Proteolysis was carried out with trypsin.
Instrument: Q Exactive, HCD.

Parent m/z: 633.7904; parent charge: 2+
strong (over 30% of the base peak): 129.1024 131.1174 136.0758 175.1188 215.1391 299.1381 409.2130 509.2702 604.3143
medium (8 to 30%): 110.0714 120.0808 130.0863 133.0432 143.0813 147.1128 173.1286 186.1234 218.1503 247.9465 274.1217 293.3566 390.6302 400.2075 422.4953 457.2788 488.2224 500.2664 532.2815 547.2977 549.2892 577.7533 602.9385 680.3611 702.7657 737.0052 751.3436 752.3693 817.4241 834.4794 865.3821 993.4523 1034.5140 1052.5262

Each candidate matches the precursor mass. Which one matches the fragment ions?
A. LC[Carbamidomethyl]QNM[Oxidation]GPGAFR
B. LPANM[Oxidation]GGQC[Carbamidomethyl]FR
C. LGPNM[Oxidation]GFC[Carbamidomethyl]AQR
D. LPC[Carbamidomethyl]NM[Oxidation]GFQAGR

Option A: LC[Carbamidomethyl]QNM[Oxidation]GPGAFR.

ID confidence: confident
Annotated peaks:
imm(F): 120.0808
imm(C(cam)): 133.0432
y1: 175.1188
b2: 274.1217
y5: 547.2977
y6: 604.3143
y7: 751.3436
y8: 865.3821
y9: 993.4523